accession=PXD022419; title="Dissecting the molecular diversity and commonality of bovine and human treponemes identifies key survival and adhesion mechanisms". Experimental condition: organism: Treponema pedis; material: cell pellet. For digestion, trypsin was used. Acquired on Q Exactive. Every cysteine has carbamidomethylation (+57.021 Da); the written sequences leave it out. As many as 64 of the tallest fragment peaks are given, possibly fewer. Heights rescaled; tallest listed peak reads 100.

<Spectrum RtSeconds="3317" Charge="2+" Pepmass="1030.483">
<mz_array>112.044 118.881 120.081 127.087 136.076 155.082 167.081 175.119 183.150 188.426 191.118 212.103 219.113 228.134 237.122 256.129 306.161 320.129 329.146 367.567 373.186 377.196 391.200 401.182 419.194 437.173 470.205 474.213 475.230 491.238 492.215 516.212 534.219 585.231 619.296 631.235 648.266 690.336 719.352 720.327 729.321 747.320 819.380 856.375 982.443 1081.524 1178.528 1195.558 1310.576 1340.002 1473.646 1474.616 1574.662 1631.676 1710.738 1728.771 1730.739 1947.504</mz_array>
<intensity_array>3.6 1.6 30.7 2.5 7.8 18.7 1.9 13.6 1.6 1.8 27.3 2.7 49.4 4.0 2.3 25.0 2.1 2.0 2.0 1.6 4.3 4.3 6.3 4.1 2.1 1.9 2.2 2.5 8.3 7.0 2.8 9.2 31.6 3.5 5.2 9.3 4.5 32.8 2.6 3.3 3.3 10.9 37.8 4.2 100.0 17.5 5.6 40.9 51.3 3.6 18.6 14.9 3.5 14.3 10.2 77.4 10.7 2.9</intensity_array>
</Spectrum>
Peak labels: 175.119 y1, 306.161 y2, 377.196 y3, 491.238 y4, 619.296 y5, 690.336 y6, 819.380 y7, 982.443 y8, 1081.524 y9, 1195.558 y10, 1310.576 y11, 1473.646 y12, 1728.771 y15, 219.113 b2, 474.213 y4-17, 1178.528 y10-17, 1710.738 y15-18, 856.375 y15-17^2+, 191.118 a2, 127.087 int(PG-28), 155.082 int(PG), 256.129 int(PGT), 329.146 int(DNV), 419.194 int(PGTY), 534.219 int(PGTYD), 648.266 int(PGTYDN), 120.081 imm(F), 136.076 imm(Y)
Rank 1: FALPGTYDNVYEAQNAMR 99%
Modified residues: none | Chemical formula: C91H134N24O29S | Share of listed intensity explained: 81% | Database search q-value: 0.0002 | Measured neutral mass: 2058.951 Da | Order not fixed by the main ion series: F1-A2, P4-T6